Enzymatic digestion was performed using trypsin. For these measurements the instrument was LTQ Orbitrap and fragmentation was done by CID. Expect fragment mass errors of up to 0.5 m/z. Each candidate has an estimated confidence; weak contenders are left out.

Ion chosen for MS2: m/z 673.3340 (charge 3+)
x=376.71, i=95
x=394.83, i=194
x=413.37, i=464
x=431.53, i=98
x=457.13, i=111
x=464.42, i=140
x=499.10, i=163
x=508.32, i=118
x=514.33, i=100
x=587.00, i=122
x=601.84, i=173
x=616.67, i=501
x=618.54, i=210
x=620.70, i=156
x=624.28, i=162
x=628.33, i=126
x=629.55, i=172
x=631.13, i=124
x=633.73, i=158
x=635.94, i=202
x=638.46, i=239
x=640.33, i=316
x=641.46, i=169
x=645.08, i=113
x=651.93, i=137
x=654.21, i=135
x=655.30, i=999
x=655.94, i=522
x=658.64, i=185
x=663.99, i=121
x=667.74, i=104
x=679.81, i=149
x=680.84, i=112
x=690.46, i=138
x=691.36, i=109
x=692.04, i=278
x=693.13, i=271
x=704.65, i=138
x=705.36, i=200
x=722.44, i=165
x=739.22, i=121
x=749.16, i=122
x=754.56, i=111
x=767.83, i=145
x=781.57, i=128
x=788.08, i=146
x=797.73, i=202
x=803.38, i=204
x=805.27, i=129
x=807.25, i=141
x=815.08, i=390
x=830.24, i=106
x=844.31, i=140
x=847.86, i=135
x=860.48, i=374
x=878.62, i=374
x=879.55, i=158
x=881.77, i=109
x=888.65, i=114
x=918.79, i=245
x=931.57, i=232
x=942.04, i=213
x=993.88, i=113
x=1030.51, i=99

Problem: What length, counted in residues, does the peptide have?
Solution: Residues: 17.

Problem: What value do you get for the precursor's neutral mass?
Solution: The expression (m/z − 1.00728) × 3 evaluates to 2016.980 Da.

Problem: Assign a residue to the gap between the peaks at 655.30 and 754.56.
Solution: Taking the difference yields 99.26, in agreement with valine (V), residue mass 99.07.

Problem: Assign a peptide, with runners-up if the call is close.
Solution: IGKNEIVAYIEEHMKDE - 0.99

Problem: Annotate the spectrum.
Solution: 1030.51 [y8] | 803.38 [y13++] | 860.48 [y14++] | 616.67 [y15+++] | 655.30 [b6] | 754.56 [b7] | 749.16 [b13++] | 878.62 [b15++] | 413.37 [b8++ or b4]

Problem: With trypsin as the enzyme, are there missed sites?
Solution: 2, C-terminal to K3 and K15.